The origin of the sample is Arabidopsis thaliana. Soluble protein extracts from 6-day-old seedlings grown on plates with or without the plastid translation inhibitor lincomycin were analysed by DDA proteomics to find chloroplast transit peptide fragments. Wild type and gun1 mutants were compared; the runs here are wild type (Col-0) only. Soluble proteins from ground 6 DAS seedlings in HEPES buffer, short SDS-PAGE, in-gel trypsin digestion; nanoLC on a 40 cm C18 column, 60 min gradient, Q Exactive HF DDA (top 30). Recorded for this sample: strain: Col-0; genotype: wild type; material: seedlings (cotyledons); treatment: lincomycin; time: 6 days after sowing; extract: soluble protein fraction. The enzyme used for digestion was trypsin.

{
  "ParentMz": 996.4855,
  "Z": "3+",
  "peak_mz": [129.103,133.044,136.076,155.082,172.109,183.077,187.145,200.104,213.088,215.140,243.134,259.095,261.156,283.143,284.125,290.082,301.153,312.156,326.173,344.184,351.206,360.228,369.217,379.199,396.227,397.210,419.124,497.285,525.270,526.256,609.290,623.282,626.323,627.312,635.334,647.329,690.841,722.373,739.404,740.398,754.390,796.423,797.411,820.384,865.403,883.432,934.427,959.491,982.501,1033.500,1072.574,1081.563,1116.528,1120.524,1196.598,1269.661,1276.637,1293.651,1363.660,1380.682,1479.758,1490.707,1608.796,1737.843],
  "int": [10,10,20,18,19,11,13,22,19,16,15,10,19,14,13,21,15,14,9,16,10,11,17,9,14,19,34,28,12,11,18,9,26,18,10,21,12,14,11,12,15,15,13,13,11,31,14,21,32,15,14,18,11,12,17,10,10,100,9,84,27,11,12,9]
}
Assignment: QATLETLGYLC[+57.0215]EEVSPDVVEQEHVNK - 0.99
Mods: carbamidomethylation on C11
Formula: C128H203N33O47S
Matched intensity: 81%
Bonds covered: 16 of 25
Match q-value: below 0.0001
Protein match: Importin subunit beta-1 (KPNB1, Q9FJD4)
Order taken from the database: Q1-A2, L4-C11, N25-K26
Fragment assignments: 261.156 y(2), 360.228 y(3), 497.285 y(4), 626.323 y(5), 754.390 y(6), 883.432 y(7), 982.501 y(8), 1081.563 y(9), 1196.598 y(10), 1293.651 y(11), 647.329 y(11) 2+, 1380.682 y(12), 690.841 y(12) 2+, 1479.758 y(13), 1608.796 y(14), 1737.843 y(15), 200.104 b(2), 301.153 b(3), 129.103 y(1)-H2O, 1276.637 y(11)-NH3, 1363.660 y(12)-NH3, 183.077 b(2)-NH3, 283.143 b(3)-H2O, 284.125 b(3)-NH3, 396.227 b(4)-H2O, 397.210 b(4)-NH3, 525.270 b(5)-H2O, 526.256 b(5)-NH3, 739.404 b(7)-H2O, 796.423 b(8)-H2O, 797.411 b(8)-NH3, 959.491 b(9)-H2O, 1072.574 b(10)-H2O, 1490.707 b(13)-H2O, 172.109 a(2), 187.145 internal TL-CO, 213.088 internal PD, 215.140 internal TL, 243.134 internal LE, 259.095 internal EE, 290.082 internal C[+57.0215]E, 312.156 internal PDV, 326.173 internal TLE-H2O, 344.184 internal TLE, 419.124 internal C[+57.0215]EE, 133.044 C(cam) immonium, 136.076 Y immonium